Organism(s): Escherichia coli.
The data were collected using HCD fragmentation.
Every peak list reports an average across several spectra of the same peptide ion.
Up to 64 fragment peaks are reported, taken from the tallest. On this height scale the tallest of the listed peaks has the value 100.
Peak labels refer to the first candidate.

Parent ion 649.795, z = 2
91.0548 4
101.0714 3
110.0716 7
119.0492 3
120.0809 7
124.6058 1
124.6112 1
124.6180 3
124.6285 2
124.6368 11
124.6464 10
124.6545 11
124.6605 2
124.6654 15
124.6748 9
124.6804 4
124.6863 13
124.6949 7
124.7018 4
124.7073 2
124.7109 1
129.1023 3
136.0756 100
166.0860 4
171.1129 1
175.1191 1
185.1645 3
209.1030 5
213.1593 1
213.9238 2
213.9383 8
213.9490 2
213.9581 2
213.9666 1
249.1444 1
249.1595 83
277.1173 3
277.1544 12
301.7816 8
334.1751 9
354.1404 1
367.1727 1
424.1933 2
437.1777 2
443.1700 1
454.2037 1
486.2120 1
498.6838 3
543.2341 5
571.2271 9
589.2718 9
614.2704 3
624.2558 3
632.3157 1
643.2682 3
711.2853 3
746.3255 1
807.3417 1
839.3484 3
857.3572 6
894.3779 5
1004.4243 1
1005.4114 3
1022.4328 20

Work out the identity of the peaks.
m/z 101.0714: immonium Q
m/z 110.0716: immonium H
m/z 120.0809: immonium F
m/z 136.0756: immonium Y
m/z 166.0860: y1+
m/z 171.1129: int(IG)
m/z 209.1030: int(HA)
m/z 249.1595: a2+
m/z 277.1173: y2-NH3+
m/z 277.1544: b2+
m/z 334.1751: b3+
m/z 424.1933: b8++
m/z 443.1700: int(SSMH)
m/z 589.2718: y5+
m/z 807.3417: y7+
m/z 894.3779: y8+
m/z 1004.4243: y10-H2O+
m/z 1022.4328: y10+

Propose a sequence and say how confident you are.
* YIGASSMHASQF: 99%